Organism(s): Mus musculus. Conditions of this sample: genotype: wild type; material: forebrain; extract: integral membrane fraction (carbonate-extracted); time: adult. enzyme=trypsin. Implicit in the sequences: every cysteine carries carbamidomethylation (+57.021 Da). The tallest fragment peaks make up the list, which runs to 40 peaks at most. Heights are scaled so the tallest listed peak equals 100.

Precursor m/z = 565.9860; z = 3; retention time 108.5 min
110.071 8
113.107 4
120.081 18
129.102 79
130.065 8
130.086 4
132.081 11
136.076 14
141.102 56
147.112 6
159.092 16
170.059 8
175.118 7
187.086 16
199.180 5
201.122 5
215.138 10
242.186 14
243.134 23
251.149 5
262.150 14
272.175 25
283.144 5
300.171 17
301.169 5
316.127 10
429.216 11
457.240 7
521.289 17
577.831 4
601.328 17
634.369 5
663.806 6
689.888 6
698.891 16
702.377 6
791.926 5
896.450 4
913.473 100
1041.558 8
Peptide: LWELLKPNTPLESR
ID confidence: 0.99
Could also be: -
Modified residues: none
Chemical formula: C78H126N20O22
Calculated monoisotopic mass: 1694.9356 Da
Mass error: +0.4 ppm
Share of listed intensity explained: 58%
Cleavages seen: 10 of 13
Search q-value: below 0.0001
Species: Mus musculus
Peak annotations: 159.092 (imm(W)) | 175.118 (y1) | 215.138 (internal EL-CO) | 242.186 (internal LK) | 243.134 (internal EL) | 262.150 (y2) | 272.175 (a2) | 300.171 (b2) | 301.169 (y5^2) | 316.127 (internal WE) | 429.216 (b3) | 457.240 (y8^2) | 521.289 (y9^2) | 577.831 (y10^2) | 601.328 (y5) | 634.369 (y11^2) | 689.888 (y12-H2O^2) | 698.891 (y12^2) | 702.377 (y6) | 791.926 (y13^2) | 896.450 (y8-NH3) | 913.473 (y8) | 1041.558 (y9)